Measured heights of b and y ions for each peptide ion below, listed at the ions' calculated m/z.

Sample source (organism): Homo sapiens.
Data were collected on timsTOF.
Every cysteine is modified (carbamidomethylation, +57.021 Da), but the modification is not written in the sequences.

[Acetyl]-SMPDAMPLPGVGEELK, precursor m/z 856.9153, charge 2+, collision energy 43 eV
(389.24 25%) "y(3)", (473.17 66%) "b(4)", (518.28 31%) "y(4)", (544.21 81%) "b(5)", (575.30 48%) "y(5)", (675.25 56%) "b(6)", (731.39 42%) "y(7)", (828.45 82%) "y(8)", (941.53 12%) "y(9)", (1038.58 100%) "y(10)",
(1169.62 35%) "y(11)", (1355.69 64%) "y(13)", (1452.74 6%) "y(14)"

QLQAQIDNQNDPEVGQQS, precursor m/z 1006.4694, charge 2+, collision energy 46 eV
(370.21 74%) "b(3)", (419.19 73%) "y(4)", (441.25 64%) "b(4)", (518.26 21%) "y(5)", (569.30 41%) "b(5)", (682.39 59%) "b(6)", (744.35 49%) "y(7)", (797.42 21%) "b(7)", (859.38 32%) "y(8)", (911.46 25%) "b(8)",
(973.42 19%) "y(9)", (1039.52 100%) "b(9)", (1101.48 20%) "y(10)", (1153.56 21%) "b(10)", (1268.59 10%) "b(11)", (1330.55 49%) "y(12)"

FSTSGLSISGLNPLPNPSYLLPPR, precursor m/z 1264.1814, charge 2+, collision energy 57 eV
(369.22 74%) "y(3)", (423.19 73%) "b(4)", (482.31 16%) "y(4)", (593.29 41%) "b(6)", (595.39 56%) "y(5)", (793.41 45%) "b(8)", (880.44 42%) "b(9)", (937.46 100%) "b(10)", (942.54 32%) "y(8)", (1050.55 37%) "b(11)",
(1153.64 77%) "y(10)", (1164.59 34%) "b(12)", (1363.77 44%) "y(12)", (1477.82 27%) "y(13)"